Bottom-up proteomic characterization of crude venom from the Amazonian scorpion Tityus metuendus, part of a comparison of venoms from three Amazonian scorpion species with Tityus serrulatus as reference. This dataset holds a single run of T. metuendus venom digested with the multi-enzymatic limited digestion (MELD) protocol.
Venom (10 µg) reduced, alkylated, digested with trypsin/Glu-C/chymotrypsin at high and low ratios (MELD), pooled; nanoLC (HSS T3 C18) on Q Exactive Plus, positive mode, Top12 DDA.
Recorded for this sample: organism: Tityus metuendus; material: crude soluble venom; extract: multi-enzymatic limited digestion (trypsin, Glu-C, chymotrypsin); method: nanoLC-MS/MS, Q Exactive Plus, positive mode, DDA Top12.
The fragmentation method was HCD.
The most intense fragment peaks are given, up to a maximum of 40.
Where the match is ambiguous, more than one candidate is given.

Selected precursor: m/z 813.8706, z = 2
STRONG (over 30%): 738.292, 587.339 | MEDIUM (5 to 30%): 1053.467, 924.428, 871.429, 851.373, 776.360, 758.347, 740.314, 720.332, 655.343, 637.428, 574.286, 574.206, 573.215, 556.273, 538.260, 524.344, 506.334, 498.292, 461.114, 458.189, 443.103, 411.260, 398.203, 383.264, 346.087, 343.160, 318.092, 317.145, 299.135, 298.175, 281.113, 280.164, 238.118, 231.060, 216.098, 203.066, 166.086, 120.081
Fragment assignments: 166.086 y1 +F | 281.113 y2 +D | 738.292 y7 | 851.373 y8 +L | 216.098 b2 +SQ | 317.145 b3 +T | 574.286 b6 +VSA | 776.360 b8 +VC | 299.135 b3-H2O | 398.203 b4-H2O | 556.273 b6-H2O | 655.343 b7-H2O | 758.347 b8-H2O | 871.429 b9-H2O | 203.066 int(SD) | 231.060 int(DD) | 280.164 int(LPS-H2O) | 298.175 int(LPS) | 318.092 int(SDD) | 343.160 int(PSAS) | 458.189 int(PSASD) | 573.215 int(PSASDD) | 120.081 imm F
Putative peptide: SQTVSAVCLPSASDDF (90%)
Chemical formula: C68H107N17O27S
Calculated monoisotopic mass: 1625.7243 Da
Share of listed intensity explained: 57%
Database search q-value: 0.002
Residues the ladder does not order: S1-Q2, V4-A6, V7-C8, P10-D14